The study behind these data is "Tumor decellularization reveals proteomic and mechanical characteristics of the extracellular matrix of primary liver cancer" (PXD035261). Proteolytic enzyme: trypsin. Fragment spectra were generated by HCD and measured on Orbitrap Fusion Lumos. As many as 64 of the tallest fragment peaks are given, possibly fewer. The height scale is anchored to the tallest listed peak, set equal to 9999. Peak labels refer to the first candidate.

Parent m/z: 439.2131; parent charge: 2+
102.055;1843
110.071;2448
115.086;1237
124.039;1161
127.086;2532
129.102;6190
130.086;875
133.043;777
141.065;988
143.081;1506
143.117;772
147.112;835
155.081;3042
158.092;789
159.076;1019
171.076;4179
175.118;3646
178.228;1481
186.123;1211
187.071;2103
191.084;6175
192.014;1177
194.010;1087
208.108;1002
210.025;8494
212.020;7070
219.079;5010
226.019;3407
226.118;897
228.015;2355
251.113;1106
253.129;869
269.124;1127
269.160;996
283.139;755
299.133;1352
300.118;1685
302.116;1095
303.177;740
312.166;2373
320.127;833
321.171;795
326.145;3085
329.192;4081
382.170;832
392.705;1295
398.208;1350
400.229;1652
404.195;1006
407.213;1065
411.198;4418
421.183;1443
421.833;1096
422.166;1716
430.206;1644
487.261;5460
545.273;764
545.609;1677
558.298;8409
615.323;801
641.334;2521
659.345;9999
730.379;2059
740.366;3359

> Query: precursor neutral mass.
876.412 Da, which is the difference m/z − 1.00728 multiplied by 2.

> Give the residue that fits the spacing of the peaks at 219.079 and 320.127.
The match is threonine (T): gap 101.048, residue mass 101.048.

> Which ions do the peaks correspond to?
[(155.081, "b2-CH4SO"), (158.092, "y1-NH3"), (175.118, "y1"), (191.084, "a2"), (219.079, "b2"), (226.118, "int APG"), (302.116, "b3-H2O"), (312.166, "y3-NH3"), (320.127, "b3"), (321.171, "y7-H2O^2"), (329.192, "y3"), (400.229, "y4"), (407.213, "p-CH4SO^2"), (430.206, "p-H2O^2"), (487.261, "y5"), (558.298, "y6"), (641.334, "y7-H2O"), (659.345, "y7"), (730.379, "y8")]

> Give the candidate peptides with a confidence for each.
M(ox)ATASAPGR
Assignment confidence: firm, 99%

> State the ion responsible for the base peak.
The ion y7 gives the peak at m/z 659.345; it corresponds to the last 7 residues (TASAPGR), charge 1+.

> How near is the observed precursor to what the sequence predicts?
The calculated m/z equals 439.2135; accordingly, the error equals -0.8 ppm.

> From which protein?
Fibulin-7 (FBLN7, Q53RD9), residues 357 to 365.